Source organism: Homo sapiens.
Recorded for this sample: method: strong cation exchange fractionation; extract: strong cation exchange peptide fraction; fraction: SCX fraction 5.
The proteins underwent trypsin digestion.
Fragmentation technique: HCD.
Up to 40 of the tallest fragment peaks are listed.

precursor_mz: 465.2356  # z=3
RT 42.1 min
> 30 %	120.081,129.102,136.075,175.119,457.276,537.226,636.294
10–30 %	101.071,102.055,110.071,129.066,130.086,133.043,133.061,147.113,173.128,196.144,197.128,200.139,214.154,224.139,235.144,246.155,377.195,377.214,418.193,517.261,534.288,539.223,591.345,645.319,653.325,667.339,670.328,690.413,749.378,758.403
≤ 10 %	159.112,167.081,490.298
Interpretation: KSDSVQLVC[+57.0215]MAR (99%)
Molecular formula: C56H100N18O19S2
Measured neutral mass: 1392.685 Da
Order not shown by the fragments: K1-S4
Marked peaks:
y1 +R: 175.119
y2 +A: 246.155
y3 +M: 377.195
y4 +C[+57.0215]: 537.226
y5 +V: 636.294
y6 +L: 749.378
b4: 418.193
b5 +V: 517.261
b6 +Q: 645.319
b7 +L: 758.403
Imm-Q: 101.071
Imm-C(cam): 133.043